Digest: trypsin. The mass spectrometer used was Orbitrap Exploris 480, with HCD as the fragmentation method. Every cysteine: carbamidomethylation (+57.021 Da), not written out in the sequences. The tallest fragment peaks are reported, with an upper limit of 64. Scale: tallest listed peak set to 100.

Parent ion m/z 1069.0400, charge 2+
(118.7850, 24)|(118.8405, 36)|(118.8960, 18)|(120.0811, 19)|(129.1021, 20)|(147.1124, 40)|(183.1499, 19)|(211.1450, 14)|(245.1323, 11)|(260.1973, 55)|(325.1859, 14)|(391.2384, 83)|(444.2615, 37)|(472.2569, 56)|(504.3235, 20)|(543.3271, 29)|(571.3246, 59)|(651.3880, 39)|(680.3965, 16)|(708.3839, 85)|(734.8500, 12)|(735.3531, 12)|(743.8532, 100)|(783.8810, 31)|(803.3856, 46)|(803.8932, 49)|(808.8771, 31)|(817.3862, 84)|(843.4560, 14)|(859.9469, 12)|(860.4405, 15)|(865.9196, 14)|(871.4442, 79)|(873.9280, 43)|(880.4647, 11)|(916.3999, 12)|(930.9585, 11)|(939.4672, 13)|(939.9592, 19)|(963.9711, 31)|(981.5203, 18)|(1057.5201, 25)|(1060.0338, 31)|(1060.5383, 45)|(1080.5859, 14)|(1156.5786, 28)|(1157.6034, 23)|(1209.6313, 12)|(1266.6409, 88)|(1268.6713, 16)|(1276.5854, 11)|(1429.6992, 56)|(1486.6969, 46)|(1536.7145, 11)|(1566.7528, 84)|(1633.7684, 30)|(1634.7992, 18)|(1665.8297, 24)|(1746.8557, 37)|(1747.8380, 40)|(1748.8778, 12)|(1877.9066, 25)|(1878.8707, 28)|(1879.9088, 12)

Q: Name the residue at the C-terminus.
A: K = lysine.

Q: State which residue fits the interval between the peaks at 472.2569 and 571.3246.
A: Taking the difference yields 99.0677, in agreement with valine (V), residue mass 99.0684.

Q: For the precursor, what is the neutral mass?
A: 2136.065 Da, which is the difference m/z − 1.00728 multiplied by 2.

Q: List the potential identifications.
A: PLGGFVHYGEVTNDFIMLK, 99%

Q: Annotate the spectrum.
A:
immonium F	120.0811
y1-H2O	129.1021
y1	147.1124
a2	183.1499
b2	211.1450
int. IM	245.1323
y2	260.1973
b4	325.1859
y3	391.2384
a5	444.2615
b5	472.2569
y4	504.3235
a6	543.3271
b6	571.3246
y5	651.3880
b7	708.3839
b14-H2O++	734.8500
b14-NH3++	735.3531
b14++	743.8532
y13++	783.8810
b15-NH3++	808.8771
b15++	817.3862
a8	843.4560
b8	871.4442
b16++	873.9280
y7	880.4647
y17++	963.9711
y8	981.5203
b10	1057.5201
precursor-H2O++	1060.0338
precursor-NH3++	1060.5383
y9	1080.5859
b11	1156.5786
y10	1209.6313
y11	1266.6409
y12	1429.6992
b14	1486.6969
y13	1566.7528
b15	1633.7684
y14	1665.8297
b16	1746.8557
b17	1877.9066